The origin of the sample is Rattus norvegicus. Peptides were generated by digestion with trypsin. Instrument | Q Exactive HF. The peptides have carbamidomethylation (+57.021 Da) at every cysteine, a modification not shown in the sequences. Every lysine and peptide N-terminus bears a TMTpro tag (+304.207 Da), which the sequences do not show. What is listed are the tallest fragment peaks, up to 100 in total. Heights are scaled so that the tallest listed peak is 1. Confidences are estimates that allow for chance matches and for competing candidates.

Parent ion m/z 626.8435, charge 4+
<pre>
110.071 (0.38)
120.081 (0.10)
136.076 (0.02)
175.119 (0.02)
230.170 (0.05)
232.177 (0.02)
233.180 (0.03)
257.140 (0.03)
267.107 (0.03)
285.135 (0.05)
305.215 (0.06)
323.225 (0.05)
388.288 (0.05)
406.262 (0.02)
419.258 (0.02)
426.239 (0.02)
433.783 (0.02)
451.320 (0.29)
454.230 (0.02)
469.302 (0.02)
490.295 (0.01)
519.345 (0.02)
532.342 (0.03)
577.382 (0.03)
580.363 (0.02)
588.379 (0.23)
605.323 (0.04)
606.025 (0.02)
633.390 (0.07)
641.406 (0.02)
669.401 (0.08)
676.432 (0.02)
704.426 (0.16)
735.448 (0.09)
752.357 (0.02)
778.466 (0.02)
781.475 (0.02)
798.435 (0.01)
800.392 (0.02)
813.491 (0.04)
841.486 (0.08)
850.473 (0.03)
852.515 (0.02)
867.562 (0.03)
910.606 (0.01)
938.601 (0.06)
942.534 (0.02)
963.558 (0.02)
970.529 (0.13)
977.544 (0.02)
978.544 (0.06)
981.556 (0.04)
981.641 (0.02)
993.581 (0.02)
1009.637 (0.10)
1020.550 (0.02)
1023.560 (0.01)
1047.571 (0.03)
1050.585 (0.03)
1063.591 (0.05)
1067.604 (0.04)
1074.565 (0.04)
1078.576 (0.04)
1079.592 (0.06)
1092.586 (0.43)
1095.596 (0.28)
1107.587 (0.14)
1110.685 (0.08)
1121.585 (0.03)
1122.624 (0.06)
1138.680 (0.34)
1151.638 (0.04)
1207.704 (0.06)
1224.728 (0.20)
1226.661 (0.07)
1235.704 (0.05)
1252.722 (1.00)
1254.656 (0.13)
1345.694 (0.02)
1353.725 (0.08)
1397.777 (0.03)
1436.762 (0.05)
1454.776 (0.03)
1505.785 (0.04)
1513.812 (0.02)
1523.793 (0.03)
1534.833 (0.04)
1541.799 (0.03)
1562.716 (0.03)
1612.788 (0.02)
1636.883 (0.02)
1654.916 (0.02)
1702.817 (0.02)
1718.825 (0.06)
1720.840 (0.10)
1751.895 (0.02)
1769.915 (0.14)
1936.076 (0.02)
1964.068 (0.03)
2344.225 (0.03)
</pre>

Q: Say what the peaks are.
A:
451.320  y1
588.379  y2
735.448  y3
850.473  y4
963.558  y5
1050.585  y6
1151.638  y7
1397.777  y9
1534.833  y10
406.262  b1
519.345  b2
633.390  b3
704.426  b4
841.486  b5
970.529  b6
1107.587  b7
1254.656  b8
1353.725  b9
1454.776  b10
1541.799  b11
1769.915  b13
1436.762  b10-H2O
1523.793  b11-H2O
1636.883  b12-H2O
1751.895  b13-H2O
676.432  a4
813.491  a5
942.534  a6
1079.592  a7
1226.661  a8
1513.812  a11
110.071  immonium H
120.081  immonium F
305.215  intact tag

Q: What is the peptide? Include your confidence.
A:
1. TLNAHEHFVTSLDFHK (very strong)

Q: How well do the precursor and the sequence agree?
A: The mass error is -0.8 ppm, as the calculated m/z is 626.8440.

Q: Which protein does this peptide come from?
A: Platelet-activating factor acetylhydrolase IB subunit alpha (Pafah1b1, P63004), residues 375 to 390.

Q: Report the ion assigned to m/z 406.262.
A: m/z 406.262 represents b1, namely the first residue (T), charge 1+.